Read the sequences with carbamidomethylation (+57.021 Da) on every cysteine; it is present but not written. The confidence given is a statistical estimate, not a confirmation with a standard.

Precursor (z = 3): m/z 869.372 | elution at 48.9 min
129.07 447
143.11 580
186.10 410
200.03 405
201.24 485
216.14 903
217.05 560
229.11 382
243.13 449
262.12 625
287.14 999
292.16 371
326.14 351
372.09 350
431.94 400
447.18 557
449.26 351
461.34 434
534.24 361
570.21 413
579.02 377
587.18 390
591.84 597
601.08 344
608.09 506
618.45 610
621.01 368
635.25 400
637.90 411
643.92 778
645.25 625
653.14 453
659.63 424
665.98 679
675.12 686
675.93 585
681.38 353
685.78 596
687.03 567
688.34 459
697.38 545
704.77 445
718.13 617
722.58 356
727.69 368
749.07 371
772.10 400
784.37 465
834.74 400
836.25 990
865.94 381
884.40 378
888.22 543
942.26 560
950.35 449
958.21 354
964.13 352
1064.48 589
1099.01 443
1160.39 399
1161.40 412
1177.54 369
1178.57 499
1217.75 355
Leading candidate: SQAYGATM[+15.9949]SNESNANNNNSTSNASR
Confidence: confident
Also possible: -
Calculated mass: 2605.0695 Da
Bonds covered: 10 of 24
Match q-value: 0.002
From protein: Manganese resistance protein MNR2 (MNR2, P35724)
Location: 582-606
Peak identities:
129.07 447 ?
143.11 580 ?
186.10 410 ?
200.03 405 ?
201.24 485 ?
216.14 903 b2
217.05 560 ?
229.11 382 ?
243.13 449 ?
262.12 625 y2
287.14 999 b3
292.16 371 ?
326.14 351 ?
372.09 350 ?
431.94 400 ?
447.18 557 y4
449.26 351 ?
461.34 434 ?
534.24 361 y5
570.21 413 ?
579.02 377 ?
587.18 390 ?
591.84 597 ?
601.08 344 ?
608.09 506 ?
618.45 610 ?
621.01 368 ?
635.25 400 y6
637.90 411 ?
643.92 778 ?
645.25 625 ?
653.14 453 ?
659.63 424 ?
665.98 679 ?
675.12 686 ?
675.93 585 ?
681.38 353 ?
685.78 596 ?
687.03 567 ?
688.34 459 ?
697.38 545 ?
704.77 445 ?
718.13 617 ?
722.58 356 ?
727.69 368 ?
749.07 371 ?
772.10 400 b15^2
784.37 465 ?
834.74 400 ?
836.25 990 y8
865.94 381 ?
884.40 378 ?
888.22 543 ?
942.26 560 ?
950.35 449 y9
958.21 354 ?
964.13 352 ?
1064.48 589 y10
1099.01 443 ?
1160.39 399 y22^2
1161.40 412 ?
1177.54 369 ?
1178.57 499 y11
1217.75 355 ?

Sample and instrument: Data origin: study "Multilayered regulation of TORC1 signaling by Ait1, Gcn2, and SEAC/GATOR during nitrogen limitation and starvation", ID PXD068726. This sample is of Saccharomyces cerevisiae origin. Protease: trypsin. Analysis was carried out on Orbitrap Fusion Lumos. Fragments were measured at unit resolution, so match them within 0.5 m/z.